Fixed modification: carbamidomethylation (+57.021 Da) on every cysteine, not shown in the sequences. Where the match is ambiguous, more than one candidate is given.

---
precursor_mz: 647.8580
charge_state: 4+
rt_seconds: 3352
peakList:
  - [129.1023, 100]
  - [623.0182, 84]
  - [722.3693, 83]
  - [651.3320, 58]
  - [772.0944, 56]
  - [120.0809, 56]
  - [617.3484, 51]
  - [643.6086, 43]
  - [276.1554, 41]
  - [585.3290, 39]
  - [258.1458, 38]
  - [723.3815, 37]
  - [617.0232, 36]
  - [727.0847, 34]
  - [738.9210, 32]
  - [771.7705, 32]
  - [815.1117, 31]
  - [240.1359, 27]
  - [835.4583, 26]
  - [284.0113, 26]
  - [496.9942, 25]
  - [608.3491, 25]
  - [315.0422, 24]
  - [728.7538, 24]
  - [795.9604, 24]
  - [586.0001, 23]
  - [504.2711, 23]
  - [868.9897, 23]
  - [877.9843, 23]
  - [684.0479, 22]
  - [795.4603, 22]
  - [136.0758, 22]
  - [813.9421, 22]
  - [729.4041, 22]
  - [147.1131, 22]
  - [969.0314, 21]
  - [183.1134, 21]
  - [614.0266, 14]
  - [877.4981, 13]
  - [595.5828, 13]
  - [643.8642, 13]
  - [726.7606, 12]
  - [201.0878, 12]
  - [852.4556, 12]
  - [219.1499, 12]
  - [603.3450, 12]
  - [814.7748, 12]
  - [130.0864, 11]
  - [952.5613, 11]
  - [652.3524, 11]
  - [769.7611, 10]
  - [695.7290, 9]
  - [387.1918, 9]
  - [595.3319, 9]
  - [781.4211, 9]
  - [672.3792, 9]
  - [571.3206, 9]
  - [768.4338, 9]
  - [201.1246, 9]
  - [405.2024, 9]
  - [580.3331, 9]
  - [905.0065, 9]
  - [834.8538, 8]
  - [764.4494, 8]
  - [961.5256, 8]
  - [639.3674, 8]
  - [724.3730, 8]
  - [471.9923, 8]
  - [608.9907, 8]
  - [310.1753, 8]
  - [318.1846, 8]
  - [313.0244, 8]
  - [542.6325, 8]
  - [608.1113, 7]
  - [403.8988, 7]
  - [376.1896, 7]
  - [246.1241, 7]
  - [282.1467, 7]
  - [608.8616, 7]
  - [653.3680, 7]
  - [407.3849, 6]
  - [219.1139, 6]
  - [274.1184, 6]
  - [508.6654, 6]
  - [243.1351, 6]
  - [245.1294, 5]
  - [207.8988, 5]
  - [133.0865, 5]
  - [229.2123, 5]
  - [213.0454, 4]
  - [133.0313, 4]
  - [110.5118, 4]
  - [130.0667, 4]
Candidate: (pyro)-QVAEKLEAFLGRKGDKLAFVEEK
Posterior probability: 0.99
Mods: cyclisation to pyroglutamate on the N-terminus
Chemical formula: C118H190N30O35
Calculated monoisotopic mass: 2587.4010 Da
Error: +0.7 ppm
Share of listed intensity explained: 59%
Cleavages seen: 16 of 22
Protein match: Sentrin-specific protease 8 (SENP8, Q96LD8)
Location: 131-153
Species: Homo sapiens
Observed mass: 2587.403 Da
Order taken from the database: Q1-A3, G11-D15
Labelled peaks: y1 at 147.11; y2 at 276.16; y3 at 405.20; y4 at 504.27; y5 at 651.33; y6 at 722.37; y7 at 835.46; y13 2+ at 738.92; y14 2+ at 795.46; y15 2+ at 868.99; y16 3+ at 603.35; y17 2+ at 969.03; y18 3+ at 684.05; y19 3+ at 726.76; y20 3+ at 769.76; b3 at 282.15; b7 at 781.42; b8 at 852.46; b15 3+ at 542.63; b16 2+ at 877.50; b16 3+ at 585.33; b17 3+ at 623.02; b19 3+ at 695.73; b20 3+ at 728.75; b21 3+ at 771.77; b22 3+ at 814.77; y1-H2O at 129.10; y1-NH3 at 130.09; y2-H2O at 258.15; y2-NH3 2+ at 130.07; y3-H2O at 387.19; a2 at 183.11; parent-NH3 4+ at 643.61; internal AE at 201.09; internal AF at 219.11; internal LE at 243.14; internal FLG at 318.18; internal FVE at 376.19; imm(F) at 120.08; parent-NH3 4+ 13C at 643.86; y14 2+ 13C at 795.96; b22 3+ 13C at 815.11

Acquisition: Sample: Homo sapiens. Proteins were proteolysed with trypsin. The fragmentation method was HCD.